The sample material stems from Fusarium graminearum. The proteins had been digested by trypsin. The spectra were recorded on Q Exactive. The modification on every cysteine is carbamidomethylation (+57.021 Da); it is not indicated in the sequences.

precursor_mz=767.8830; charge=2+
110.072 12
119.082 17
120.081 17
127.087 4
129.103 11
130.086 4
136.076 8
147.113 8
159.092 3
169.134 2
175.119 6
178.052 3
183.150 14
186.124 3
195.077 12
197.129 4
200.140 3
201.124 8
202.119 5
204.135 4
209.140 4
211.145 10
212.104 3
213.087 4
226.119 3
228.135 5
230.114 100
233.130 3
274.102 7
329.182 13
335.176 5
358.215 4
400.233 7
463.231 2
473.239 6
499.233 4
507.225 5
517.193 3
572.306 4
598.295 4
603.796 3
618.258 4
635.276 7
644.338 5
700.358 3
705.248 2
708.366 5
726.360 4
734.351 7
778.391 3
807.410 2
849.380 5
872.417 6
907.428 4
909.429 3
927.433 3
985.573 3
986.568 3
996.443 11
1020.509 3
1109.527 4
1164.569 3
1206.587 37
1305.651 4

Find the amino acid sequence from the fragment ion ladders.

Since the precursor at m/z 767.8830 has charge 2+, its neutral mass is 1533.751 Da.

Series: y; read from: C-terminus; start: water plus a proton (19.018):
y1 147.113: +128.095 = K
y2 204.135: +57.022 = G
y3 335.176: +131.041 = M
y5 507.225: +172.049 = maybe D + G; order not shown
y6 635.276: +128.051 = Q
y7 734.351: +99.075 = V
y8 849.380: +115.029 = D
y9 996.443: +147.063 = F
y10 1109.527: +113.084 = L/I
y11 1206.587: +97.060 = P
y12 1305.651: +99.064 = V
From the final y ion to the whole peptide (MH+): 229.11 = maybe Q + T; order not shown

We read the b series from the N-terminus, starting from a proton (1.007):
b2 230.114: +229.107 = maybe Q + T; order not shown
b3 329.182: +99.068 = V

Result: <gap 229.107>VPLFDVQ<gap 172.049>MGK, incomplete where a mass is shown. Read L as L or I.

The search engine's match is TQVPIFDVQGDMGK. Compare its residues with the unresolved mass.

- TQ: calculated 229.106, observed 229.107
- GD: calculated 172.048, observed 172.049
Whole peptide: calculated 1533.750 Da, measured 1533.751.

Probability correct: 0.99
Identified fragments: y1+ (147.113) | y2+ (204.135) | y3+ (335.176) | y5+ (507.225) | y6+ (635.276) | y7+ (734.351) | y8+ (849.380) | y9+ (996.443) | y10+ (1109.527) | y11+ (1206.587) | y11++ (603.796) | y12+ (1305.651) | b2+ (230.114) | b3+ (329.182) | y1-H2O+ (129.103) | y1-NH3+ (130.086) | y2-H2O+ (186.124) | y6-NH3+ (618.258) | b2-H2O+ (212.104) | b2-NH3+ (213.087) | a2+ (202.119) | int VP-CO (169.134) | int PI-CO (183.150) | int VP (197.129) | int QV-CO (200.140) | int PI (211.145) | int QV (228.135) | int PIF (358.215) | int PIFD (473.239) | int PIFDV (572.306) | Imm-F (120.081)